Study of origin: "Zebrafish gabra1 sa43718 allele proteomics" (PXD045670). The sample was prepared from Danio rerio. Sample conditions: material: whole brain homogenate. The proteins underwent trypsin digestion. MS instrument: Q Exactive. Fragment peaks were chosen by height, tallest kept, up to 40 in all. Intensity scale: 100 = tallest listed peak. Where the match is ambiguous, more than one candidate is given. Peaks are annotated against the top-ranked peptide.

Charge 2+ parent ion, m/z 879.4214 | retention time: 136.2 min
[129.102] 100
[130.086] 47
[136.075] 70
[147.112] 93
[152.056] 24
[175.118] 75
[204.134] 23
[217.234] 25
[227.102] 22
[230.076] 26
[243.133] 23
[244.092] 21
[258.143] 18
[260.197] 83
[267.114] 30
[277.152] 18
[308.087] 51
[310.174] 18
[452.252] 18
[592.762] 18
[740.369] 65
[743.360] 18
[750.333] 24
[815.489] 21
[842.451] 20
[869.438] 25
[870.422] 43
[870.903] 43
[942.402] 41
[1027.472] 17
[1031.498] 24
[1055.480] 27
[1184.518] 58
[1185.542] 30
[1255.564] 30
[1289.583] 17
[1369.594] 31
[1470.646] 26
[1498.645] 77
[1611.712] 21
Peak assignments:
- y1-H2O, 129.102
- y1, 147.112
- y2, 260.197
- b13, 1498.645
- Y immonium, 136.075
- y13++, 740.369
- b10, 1184.518
- y1-NH3, 130.086
- precursor-NH3++, 870.903
- precursor-H2O++, 870.422
- b8, 942.402
- b12, 1369.594
- b11, 1255.564
- b9, 1055.480
- a13, 1470.646
- internal IE, 243.133
- b14, 1611.712
- internal NE, 244.092
- b10++, 592.762
Peptide call: YDTDRSGFIEANELK 99%
Modified residues: none
Precursor error: +0.8 ppm
Intensity explained: 63%
Bond coverage: 8 of 14
Source protein: Calretinin (calb2a, Q6PC44)
Position in protein: 119-133
Taxon: Danio rerio
Measured neutral mass: 1756.828 Da